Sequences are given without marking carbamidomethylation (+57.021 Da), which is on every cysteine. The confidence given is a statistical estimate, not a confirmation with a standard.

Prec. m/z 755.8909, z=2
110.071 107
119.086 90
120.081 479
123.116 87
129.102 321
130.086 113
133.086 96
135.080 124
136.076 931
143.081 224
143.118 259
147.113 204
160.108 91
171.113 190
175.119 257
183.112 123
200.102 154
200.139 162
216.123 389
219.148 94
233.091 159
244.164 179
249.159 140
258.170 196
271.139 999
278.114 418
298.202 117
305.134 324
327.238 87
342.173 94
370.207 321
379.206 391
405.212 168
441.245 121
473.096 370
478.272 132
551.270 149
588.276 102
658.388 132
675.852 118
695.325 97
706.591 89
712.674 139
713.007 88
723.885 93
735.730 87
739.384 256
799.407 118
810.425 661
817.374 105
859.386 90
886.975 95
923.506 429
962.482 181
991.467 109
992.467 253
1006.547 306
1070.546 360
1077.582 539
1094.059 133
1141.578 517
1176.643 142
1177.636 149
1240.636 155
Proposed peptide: AAQVAM(ox)IANFVGFR
Estimated confidence: 90%
Molecular formula: C68H107N19O18S | Theoretical neutral mass: 1509.7762 Da | Precursor error: -5.9 ppm | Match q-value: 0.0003 | Source protein: Angiotensinogen (Agt, P11859) | Residues: 94-107 | Species: Mus musculus | Measured neutral mass: 1509.767 Da | Residues whose order the peaks leave open: N9-F10, G12-F13
Annotated peaks:
120.081  imm F
143.081  b2
175.119  y1
271.139  b3
370.207  b4
379.206  y3
441.245  b5
478.272  y4
588.276  b6
739.384  y6
810.425  y7
923.506  y8
1006.547  y9-CH4SO
1070.546  y9
1077.582  y10-CH4SO
1141.578  y10
1176.643  y11-CH4SO
1240.636  y11

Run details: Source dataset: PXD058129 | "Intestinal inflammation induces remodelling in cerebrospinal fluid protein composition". Sample from Mus musculus. Conditions of this sample: material: cerebrospinal fluid; extract: ENRICH-iST bead enrichment. Peptides were produced with trypsin as the protease. Instrument = Q Exactive.